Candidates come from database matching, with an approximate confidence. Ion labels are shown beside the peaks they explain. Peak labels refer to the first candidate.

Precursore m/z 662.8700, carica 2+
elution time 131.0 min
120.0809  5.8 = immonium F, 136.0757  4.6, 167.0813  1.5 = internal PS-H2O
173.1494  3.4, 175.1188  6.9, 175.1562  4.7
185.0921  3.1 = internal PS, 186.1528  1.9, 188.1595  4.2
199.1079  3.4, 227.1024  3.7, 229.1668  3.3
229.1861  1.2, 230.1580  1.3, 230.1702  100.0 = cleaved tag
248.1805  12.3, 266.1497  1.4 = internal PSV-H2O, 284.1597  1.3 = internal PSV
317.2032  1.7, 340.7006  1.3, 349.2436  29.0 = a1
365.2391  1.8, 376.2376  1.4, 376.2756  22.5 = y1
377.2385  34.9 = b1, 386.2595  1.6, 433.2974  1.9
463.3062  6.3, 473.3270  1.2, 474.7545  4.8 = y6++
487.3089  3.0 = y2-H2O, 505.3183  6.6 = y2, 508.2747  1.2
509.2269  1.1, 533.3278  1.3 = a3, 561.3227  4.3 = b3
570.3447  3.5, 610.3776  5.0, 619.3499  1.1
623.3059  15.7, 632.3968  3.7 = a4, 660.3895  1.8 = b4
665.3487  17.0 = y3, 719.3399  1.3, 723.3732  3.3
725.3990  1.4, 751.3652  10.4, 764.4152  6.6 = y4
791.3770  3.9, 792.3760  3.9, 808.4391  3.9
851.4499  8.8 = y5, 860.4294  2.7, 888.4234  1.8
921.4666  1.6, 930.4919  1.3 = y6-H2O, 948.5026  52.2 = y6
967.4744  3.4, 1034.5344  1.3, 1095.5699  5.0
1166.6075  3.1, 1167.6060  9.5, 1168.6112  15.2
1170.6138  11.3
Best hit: (tmt)-FPSVC(cam)EK(tmt)
Probability correct: 0.99
Not ruled out: none close
PTMs: a TMT 6/10/11-plex tag on the N-terminus, carbamidomethylation on C5 and a TMT 6/10/11-plex tag on K7; Monoisotopic mass: 1323.7263 Da; Precursor error: -0.6 ppm; Backbone bonds with an ion: 6 of 6; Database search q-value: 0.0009; Species: Homo sapiens

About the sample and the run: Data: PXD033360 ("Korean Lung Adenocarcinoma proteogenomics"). In terms of species, the sample is from Homo sapiens. Sample details: material: lung tissue; clinical group: never-smoker lung adenocarcinoma without EGFR or ALK alteration; extract: tryptic peptides, high-pH reversed-phase fraction, global proteome; fraction: 12. Protein digestion was performed with trypsin. Note that the data were acquired on Q Exactive with HCD fragmentation.